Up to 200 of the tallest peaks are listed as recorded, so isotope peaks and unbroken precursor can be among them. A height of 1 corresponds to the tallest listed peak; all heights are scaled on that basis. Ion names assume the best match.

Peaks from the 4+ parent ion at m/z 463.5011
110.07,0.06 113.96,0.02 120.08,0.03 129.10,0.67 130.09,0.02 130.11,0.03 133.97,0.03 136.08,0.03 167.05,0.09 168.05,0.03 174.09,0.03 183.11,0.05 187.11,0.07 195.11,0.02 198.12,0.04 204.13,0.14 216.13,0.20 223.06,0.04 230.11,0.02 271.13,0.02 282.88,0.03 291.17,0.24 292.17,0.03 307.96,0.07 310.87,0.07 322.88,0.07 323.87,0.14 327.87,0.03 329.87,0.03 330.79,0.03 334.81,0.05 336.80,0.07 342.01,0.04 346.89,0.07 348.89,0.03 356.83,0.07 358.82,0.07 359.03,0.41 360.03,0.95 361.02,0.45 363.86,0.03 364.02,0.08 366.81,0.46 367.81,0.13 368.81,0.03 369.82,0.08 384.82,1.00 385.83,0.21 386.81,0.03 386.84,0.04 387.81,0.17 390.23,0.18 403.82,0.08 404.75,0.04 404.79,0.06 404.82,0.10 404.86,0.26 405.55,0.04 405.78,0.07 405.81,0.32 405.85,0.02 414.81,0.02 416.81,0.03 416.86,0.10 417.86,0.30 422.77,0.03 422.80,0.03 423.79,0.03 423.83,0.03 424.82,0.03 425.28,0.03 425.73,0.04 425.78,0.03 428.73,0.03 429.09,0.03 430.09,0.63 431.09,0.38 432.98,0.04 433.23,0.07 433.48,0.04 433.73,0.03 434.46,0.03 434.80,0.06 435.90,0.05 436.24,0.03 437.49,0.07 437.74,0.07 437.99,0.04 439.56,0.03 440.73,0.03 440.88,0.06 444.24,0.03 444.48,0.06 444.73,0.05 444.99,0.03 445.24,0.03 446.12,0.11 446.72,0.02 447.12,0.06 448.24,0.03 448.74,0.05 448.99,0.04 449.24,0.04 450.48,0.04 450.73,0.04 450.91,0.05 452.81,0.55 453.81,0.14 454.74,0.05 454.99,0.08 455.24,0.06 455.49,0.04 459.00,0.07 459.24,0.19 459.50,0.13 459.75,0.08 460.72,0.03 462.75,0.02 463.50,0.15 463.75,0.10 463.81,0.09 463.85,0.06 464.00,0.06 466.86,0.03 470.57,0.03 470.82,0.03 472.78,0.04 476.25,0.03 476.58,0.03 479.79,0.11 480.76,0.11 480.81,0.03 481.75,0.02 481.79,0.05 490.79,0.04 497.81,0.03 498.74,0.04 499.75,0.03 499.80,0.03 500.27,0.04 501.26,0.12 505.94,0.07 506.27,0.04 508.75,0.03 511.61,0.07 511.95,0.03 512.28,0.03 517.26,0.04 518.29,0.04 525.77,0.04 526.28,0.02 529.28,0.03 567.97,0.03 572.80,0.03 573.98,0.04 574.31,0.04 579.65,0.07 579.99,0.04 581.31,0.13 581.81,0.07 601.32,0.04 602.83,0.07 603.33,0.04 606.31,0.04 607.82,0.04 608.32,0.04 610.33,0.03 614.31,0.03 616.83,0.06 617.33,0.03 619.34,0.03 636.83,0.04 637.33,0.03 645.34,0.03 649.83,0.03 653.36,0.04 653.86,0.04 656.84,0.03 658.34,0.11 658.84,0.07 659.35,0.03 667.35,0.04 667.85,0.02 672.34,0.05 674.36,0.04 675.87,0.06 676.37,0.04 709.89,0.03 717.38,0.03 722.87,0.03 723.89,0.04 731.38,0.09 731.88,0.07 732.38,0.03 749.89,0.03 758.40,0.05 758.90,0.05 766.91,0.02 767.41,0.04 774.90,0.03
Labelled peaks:
291.17	y3
459.24	precursor-NH3^4+
390.23	y4
463.50	precursor^4+
204.13	y2
459.50	precursor-NH3^4+ isotope
581.31	b9^2+
501.26	y5-NH3
658.34	b11-H2O^2+
463.75	precursor^4+ isotope
731.38	b12^2+
459.75	precursor-NH3^4+ 2nd isotope
579.65	y15^3+
581.81	b9^2+ isotope
459.00	precursor-H2O^4+
731.88	b12^2+ isotope
187.11	y2-NH3
658.84	b11-H2O^2+ isotope
616.83	b10^2+
464.00	precursor^4+ 2nd isotope
607.82	b10-H2O^2+
579.99	y15^3+ isotope
667.35	b11^2+
518.29	y5
601.32	y6-H2O
517.26	b8^2+
608.32	b10-H2O^2+ isotope
659.35	b11-H2O^2+ 2nd isotope
722.87	b12-NH3^2+
732.38	b12^2+ 2nd isotope
572.80	b9-NH3^2+
617.33	b10^2+ isotope
174.09	a2
460.72	b7^2+
136.08	Imm-Y
619.34	y6
508.75	b8-NH3^2+
292.17	y3 isotope
667.85	b11^2+ isotope
First choice: NSNRYERLKATQVSKG (90%)
Modified residues: none | Molecular formula: C77H131N27O26 | Bond coverage: 9 of 15 | Source protein: Gelsolin (GSN, P06396) | Location: 231-246 | Protein's organism: Homo sapiens | Measured neutral mass: 1849.975 Da | Order not shown by the fragments: S2-R7, K15-G16

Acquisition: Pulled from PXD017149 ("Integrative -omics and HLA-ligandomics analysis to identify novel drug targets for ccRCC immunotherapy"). Species sampled: Homo sapiens. HLA class I (W6/32) and class II (Tü39, L243) peptide complexes immunoaffinity purified from tissue; peptides analysed by reversed-phase nanoLC-MS/MS on LTQ Orbitrap, five technical replicates per sample; Proteome Discoverer search, unspecific cleavage, 5% FDR. Sample details: material: tumor tissue; clinical group: clear cell renal cell carcinoma; extract: HLA class II peptides (Tü39 and L243 immunoprecipitation). Which protease was used? None; the peptides were measured undigested. Recorded with HCD fragmentation (instrument: LTQ Orbitrap).